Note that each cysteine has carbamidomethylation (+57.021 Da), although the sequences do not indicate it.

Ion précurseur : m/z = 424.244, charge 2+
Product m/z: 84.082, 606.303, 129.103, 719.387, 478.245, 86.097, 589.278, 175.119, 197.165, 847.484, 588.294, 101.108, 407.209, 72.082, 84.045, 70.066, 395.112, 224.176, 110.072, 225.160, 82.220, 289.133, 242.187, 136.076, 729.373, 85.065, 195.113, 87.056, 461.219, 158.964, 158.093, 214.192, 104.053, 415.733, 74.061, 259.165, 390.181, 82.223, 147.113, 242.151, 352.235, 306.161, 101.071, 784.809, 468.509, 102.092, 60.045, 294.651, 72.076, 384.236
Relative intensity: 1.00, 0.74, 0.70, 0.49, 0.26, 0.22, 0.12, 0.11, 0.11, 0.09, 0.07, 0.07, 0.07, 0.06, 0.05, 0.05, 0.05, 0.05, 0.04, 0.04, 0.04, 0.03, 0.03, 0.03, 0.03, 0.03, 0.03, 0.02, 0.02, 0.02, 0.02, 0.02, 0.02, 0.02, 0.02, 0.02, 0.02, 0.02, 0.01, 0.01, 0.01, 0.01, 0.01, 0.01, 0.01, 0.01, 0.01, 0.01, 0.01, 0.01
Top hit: KLQATMR, 99%
PTMs: none
Formula: C35H66N12O10S
Matched intensity: 74%
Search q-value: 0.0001
Measured neutral mass: 846.473 Da
Identified fragments: 84.08: Imm-K-NH3, 606.30: y5, 719.39: y6, 478.25: y4, 86.10: Imm-L/I, 589.28: y5-NH3, 175.12: y1, 847.48: parent, 588.29: y5-H2O, 101.11: a1, 407.21: y3, 84.05: Imm-Q-NH3, 224.18: b2-H2O, 225.16: b2-NH3, 289.13: y2-NH3, 242.19: b2, 461.22: y4-NH3, 158.09: y1-NH3, 214.19: a2, 104.05: Imm-M, 415.73: parent-NH3++, 74.06: Imm-T, 390.18: y3-NH3, 242.15: int LQ, 352.24: b3-H2O, 306.16: y2, 101.07: Imm-Q, 294.65: y5-H2O++

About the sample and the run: The biological material was derived from Schistosoma mansoni. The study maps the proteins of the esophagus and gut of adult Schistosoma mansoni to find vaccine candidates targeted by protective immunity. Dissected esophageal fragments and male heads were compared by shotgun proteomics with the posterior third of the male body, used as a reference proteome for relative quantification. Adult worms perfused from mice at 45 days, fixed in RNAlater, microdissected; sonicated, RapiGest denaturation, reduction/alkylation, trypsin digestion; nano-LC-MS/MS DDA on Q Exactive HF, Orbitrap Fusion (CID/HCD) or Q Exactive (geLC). Recorded for this sample: material: esophageal fragment; time: adult, 45 days after mouse infection. Cleaved with trypsin.